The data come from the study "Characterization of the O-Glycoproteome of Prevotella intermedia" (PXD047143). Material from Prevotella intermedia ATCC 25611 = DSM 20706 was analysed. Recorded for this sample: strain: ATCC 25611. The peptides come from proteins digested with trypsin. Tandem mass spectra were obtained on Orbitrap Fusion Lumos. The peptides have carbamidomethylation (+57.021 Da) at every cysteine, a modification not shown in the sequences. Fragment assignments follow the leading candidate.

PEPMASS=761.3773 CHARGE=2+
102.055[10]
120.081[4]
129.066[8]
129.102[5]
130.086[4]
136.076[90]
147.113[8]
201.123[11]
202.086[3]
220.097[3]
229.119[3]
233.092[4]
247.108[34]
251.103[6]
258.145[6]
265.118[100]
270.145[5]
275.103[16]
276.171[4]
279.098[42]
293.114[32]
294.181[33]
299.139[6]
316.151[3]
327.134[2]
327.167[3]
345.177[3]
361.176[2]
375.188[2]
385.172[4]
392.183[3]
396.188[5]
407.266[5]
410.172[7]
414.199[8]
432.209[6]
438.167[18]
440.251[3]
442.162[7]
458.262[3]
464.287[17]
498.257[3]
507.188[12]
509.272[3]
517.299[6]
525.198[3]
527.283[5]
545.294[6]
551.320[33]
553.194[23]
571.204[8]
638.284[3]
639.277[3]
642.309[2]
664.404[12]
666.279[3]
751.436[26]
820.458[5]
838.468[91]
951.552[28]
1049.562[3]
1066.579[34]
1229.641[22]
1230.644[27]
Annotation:
147.113	y1
294.181	y2
407.266	y3
464.287	y4
551.320	y5
664.404	y6
751.436	y7
838.468	y8
951.552	y9
1066.579	y10
1229.641	y11
293.114	b2
571.204	b4
129.102	y1-H2O
130.086	y1-NH3
276.171	y2-H2O
820.458	y8-H2O
1049.562	y10-NH3
275.103	b2-H2O
438.167	b3-H2O
553.194	b4-H2O
666.279	b5-H2O
102.055	a1
265.118	a2
201.123	internal-IS
229.119	internal-DI
251.103	internal-YD-CO
258.145	internal-ISG
279.098	internal-YD
299.139	internal-YY-CO
316.151	internal-DIS
327.134	internal-YY
345.177	internal-SISG
375.188	internal-SSIS
392.183	internal-YDI
442.162	internal-YYD
120.081	immonium F
136.076	immonium Y
1230.644	y11 13C
ID: EYYDISSISGIFK (very strong, 99%)
Mods: none; Molecular formula: C71H104N14O23; Matched intensity: 84%; Cleavages seen: 11 of 12; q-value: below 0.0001; Precursor neutral mass: 1520.740 Da